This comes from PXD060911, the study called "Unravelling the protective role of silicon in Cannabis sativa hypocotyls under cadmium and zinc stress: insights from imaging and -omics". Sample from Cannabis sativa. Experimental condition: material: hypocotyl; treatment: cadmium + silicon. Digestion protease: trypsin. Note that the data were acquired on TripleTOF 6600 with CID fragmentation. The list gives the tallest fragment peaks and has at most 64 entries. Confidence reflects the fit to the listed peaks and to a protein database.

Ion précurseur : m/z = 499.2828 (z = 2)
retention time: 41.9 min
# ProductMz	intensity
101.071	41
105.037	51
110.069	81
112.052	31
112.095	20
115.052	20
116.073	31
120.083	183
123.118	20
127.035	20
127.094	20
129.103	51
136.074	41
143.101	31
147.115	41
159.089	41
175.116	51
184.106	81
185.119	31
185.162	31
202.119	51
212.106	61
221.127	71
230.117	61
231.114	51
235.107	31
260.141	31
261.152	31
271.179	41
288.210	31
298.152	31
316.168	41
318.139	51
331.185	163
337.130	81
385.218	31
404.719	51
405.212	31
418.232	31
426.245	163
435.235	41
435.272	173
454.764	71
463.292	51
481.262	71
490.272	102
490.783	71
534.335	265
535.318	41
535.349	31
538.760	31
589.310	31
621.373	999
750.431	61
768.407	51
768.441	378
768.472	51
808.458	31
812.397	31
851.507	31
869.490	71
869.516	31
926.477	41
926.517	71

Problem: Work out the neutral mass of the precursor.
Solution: (m/z − 1.00728) × 2 = 996.551 Da.

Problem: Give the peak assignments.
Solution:
175.12,y1+ +R
435.27,y3+ +FI
534.34,y4+ +V
621.37,y5+ +S
768.44,y6+ +F
869.49,y7+ +T
926.52,y8+ +G
230.12,b3+ +AGT
271.18,y2-NH3+
750.43,y6-H2O+
426.25,y7-H2O++
212.11,b3-H2O+
101.07,a2+
202.12,a3+
490.27,precursor-H2O++
235.11,int FS
120.08,F immonium

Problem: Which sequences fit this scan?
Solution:
- AGTFSVFIR (prob. 99%)

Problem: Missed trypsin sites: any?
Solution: No missed sites.

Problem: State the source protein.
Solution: FACT complex subunit (G4B88_005284, A0A7J6HB75), residues 388 to 396 (shared; other genes: 5).

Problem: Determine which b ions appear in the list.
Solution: b3.